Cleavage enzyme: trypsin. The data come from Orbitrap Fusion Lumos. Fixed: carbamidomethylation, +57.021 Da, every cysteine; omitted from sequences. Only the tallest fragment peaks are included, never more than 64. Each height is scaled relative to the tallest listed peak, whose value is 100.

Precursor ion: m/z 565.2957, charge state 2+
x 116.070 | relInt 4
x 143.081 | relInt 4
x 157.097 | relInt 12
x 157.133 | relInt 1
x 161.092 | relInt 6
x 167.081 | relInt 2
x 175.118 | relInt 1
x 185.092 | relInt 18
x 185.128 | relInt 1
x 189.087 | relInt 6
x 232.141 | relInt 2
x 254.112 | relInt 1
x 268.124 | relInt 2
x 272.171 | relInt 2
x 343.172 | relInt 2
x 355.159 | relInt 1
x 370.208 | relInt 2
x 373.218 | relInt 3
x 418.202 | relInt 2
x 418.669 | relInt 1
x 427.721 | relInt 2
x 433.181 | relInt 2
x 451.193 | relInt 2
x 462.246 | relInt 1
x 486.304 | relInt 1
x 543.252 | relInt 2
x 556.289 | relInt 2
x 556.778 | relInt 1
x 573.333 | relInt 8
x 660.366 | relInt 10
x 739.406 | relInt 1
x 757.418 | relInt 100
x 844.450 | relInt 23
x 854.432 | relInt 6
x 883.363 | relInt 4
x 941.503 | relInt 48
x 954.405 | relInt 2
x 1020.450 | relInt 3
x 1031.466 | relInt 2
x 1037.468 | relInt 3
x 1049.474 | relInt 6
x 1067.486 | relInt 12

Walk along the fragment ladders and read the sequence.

The precursor has m/z 565.2957 and charge 2+, which gives a neutral mass of 1128.577 Da.

The y series is read from the C-terminus and starts from water plus a proton (19.018):
y1 175.118: +156.100 = R
y2 272.171: +97.053 = P
y3 373.218: +101.047 = T
y4 486.304: +113.086 = L/I
y5 573.333: +87.029 = S
y6 660.366: +87.033 = S
y7 757.418: +97.052 = P
y8 844.450: +87.032 = S
y9 941.503: +97.053 = P
Difference between MH+ and the last y ion: 188.08 = perhaps G + M, or S + T (order unknown)

Together the steps give [gap 188.08]PSPSSLTPR, with each open stretch written as its mass. Any L could be I.

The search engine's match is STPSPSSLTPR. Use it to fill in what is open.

- ST: calculated 188.080, observed 188.08
The whole peptide comes to 1128.578 Da, against 1128.577 measured.

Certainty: high
Peak assignments:
ion	m/z
internal PS-CO	157.097
a(2)	161.092
internal PS-H2O	167.081
y(1)	175.118
internal PS	185.092
b(2)	189.087
y(2)	272.171
b(4)-H2O	355.159
y(7)-H2O++	370.208
y(3)	373.218
y(9)-H2O++	462.246
y(4)	486.304
p-H2O++	556.289
p-NH3++	556.778
y(5)	573.333
y(6)	660.366
y(7)-H2O	739.406
y(7)	757.418
y(8)	844.450
y(9)	941.503